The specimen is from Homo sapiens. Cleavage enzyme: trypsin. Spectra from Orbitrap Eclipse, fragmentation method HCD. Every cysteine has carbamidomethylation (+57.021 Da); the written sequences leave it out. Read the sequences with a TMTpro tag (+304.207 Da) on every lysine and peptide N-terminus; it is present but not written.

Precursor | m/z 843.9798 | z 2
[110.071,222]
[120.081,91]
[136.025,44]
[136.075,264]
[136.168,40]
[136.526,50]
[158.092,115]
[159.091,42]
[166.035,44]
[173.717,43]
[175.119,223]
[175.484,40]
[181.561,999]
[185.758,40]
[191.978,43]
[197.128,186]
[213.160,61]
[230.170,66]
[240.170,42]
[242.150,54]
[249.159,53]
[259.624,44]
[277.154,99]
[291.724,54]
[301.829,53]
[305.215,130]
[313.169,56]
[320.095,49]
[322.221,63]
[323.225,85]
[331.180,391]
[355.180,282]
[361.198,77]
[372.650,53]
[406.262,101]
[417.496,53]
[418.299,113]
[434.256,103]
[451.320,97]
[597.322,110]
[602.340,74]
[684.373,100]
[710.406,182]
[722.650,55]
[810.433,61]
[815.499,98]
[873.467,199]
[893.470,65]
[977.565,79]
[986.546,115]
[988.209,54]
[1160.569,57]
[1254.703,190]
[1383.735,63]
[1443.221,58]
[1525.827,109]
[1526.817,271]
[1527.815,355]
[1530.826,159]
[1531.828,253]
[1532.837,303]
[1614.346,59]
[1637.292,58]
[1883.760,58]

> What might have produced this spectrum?
EYIYLVIQWR (0.99)

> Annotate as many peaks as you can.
[(136.075, "Y immonium"), (175.119, "y1"), (873.467, "b4"), (710.406, "b3"), (305.215, "cleaved tag"), (986.546, "b5"), (158.092, "y1-NH3"), (597.322, "b2"), (434.256, "b1"), (406.262, "a1"), (977.565, "y7"), (361.198, "y2"), (602.340, "y4"), (159.091, "W immonium")]

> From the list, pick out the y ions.
y1, y2, y4 and y7.

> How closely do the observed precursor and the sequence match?
Calculation gives m/z 843.9806, hence an error of -0.9 ppm.

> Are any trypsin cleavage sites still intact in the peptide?
The peptide contains none.

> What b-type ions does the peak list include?
b1, b2, b3, b4 and b5.